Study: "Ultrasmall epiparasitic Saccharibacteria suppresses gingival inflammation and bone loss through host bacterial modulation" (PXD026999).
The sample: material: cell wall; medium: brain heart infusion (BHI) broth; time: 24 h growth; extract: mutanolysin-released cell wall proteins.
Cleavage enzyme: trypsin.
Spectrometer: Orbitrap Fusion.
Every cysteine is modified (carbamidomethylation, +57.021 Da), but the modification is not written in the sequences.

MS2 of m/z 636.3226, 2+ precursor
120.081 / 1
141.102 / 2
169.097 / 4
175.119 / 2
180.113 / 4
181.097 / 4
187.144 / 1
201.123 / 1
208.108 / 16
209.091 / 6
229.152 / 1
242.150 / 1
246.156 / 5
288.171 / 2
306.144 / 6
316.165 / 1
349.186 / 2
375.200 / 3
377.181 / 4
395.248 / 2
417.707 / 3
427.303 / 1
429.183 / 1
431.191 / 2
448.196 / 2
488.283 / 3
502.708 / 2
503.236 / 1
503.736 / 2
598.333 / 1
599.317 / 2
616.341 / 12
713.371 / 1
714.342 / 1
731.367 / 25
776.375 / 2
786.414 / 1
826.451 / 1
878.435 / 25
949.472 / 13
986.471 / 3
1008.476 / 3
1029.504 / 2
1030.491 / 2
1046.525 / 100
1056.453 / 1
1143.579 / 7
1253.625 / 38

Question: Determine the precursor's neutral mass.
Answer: The calculation (m/z − 1.00728) × 2 returns 1270.631 Da.

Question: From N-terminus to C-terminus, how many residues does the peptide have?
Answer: The peptide is 11 residues long.

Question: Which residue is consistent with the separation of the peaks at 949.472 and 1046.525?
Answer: The separation is 97.053, consistent with proline (P) at residue mass 97.053.

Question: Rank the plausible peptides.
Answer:
#1 QPPAFDQLEAR, 0.99

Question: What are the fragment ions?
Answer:
- 175.119: y1 +R
- 246.156: y2 +A
- 375.200: y3 +E
- 488.283: y4 +L
- 616.341: y5 +Q
- 731.367: y6 +D
- 878.435: y7 +F
- 949.472: y8 +A
- 1046.525: y9 +P
- 1143.579: y10 +P
- 598.333: y5-H2O
- 599.317: y5-NH3
- 714.342: y6-NH3
- 1029.504: y9-NH3
- 208.108: b2-H2O
- 209.091: b2-NH3
- 306.144: b3-NH3
- 377.181: b4-NH3
- 1008.476: b9-H2O
- 141.102: PA-CO internal
- 169.097: PA internal
- 242.150: QL internal
- 316.165: PAF internal
- 431.191: PAFD internal
- 120.081: F immonium

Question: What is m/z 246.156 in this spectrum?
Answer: The signal at m/z 246.156 is annotated y2: the last 2 residues (AR), charge 1+.

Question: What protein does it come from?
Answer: ATP synthase subunit beta (atpD, A0A6N2T5C1), residues 135 to 145.